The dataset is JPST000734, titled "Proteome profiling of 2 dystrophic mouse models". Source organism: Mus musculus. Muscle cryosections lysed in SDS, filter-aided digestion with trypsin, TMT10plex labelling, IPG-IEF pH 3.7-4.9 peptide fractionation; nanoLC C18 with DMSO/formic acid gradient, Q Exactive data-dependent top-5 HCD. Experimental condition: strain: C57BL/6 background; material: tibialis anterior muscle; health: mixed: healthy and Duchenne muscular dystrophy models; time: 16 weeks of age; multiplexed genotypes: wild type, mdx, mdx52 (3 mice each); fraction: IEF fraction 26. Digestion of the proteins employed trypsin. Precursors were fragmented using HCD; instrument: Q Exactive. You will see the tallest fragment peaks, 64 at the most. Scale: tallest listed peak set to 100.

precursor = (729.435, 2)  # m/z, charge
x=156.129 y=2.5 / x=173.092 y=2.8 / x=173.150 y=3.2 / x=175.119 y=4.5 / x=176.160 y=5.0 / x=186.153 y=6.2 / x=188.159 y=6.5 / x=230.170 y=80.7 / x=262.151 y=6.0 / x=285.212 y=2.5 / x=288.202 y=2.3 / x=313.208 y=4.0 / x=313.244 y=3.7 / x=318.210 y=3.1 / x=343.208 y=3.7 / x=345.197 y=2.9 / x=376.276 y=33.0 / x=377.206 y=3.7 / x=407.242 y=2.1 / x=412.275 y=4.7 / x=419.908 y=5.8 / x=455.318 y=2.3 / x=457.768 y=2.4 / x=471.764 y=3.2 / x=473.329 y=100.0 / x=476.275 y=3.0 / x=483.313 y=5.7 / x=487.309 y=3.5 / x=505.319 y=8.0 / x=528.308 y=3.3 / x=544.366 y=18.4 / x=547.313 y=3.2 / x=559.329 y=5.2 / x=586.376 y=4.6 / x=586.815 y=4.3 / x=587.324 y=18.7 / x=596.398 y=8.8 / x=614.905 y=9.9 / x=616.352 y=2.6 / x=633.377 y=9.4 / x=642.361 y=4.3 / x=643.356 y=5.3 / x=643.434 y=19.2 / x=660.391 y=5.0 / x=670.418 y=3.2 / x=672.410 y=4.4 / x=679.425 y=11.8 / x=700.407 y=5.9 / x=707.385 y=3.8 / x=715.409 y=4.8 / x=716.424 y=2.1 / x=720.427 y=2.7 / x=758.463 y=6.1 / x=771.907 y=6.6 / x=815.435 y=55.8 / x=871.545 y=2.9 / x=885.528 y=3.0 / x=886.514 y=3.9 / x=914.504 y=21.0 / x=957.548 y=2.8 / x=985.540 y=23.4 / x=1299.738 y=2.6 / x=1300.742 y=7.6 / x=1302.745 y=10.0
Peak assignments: 376.28: y_1; 473.33: y_2; 544.37: y_3; 643.43: y_4; 758.46: y_5; 871.55: y_6; 587.32: b_2; 700.41: b_3; 815.44: b_4; 914.50: b_5; 985.54: b_6; 455.32: y_2-H2O; 559.33: a_2; 672.41: a_3; 886.51: a_5; 957.55: a_6; 720.43: precursor-H2O++; 230.17: intact tag
Best hit: (tmt)-EK(succ)LDVAPK(tmt) (0.90)
Mods: a TMT 6/10/11-plex tag on the N-terminus, succinylation on K2 and a TMT 6/10/11-plex tag on K8 | Elemental formula: C60[13C]8H114N12[15N]2O20 | Calculated mass: 1456.8543 Da | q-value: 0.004 | Species: Mus musculus | Stretches of unproven order: E1-K2